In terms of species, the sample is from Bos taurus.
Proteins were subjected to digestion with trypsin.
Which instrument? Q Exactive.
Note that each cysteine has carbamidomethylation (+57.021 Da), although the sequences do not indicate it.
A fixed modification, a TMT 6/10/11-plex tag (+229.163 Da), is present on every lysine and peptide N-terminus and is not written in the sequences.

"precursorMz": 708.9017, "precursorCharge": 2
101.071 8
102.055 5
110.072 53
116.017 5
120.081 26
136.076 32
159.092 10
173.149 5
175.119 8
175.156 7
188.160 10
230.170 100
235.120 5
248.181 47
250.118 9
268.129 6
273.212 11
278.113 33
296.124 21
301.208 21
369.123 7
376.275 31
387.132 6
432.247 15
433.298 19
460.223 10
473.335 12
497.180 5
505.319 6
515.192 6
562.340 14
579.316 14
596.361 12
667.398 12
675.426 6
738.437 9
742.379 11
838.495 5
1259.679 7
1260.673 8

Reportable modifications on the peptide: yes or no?
The answer is no.

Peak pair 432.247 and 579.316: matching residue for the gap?
Gap 147.069: phenylalanine (F), residue mass 147.068.

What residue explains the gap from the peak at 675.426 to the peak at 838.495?
The step is 163.069; tyrosine (Y) has residue mass 163.063 and matches it.

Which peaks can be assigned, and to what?
ion	m/z
y(1) +K	376.28
y(2) +E	505.32
y(3) +G	562.34
y(4) +I	675.43
y(5) +Y	838.50
b(1) +A	301.21
b(2) +M	432.25
b(3) +F	579.32
b(4) +Y	742.38
a(1)	273.21
imm. E	102.06
imm. F	120.08
imm. Y	136.08
intact tag	230.17

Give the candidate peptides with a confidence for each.
AMFYIGEK
Match probability: 0.99

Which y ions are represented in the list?
y1, y2, y3, y4 and y5.

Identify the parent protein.
Thyroxine-binding globulin (SERPINA7, Q9TT36), residues 351 to 358.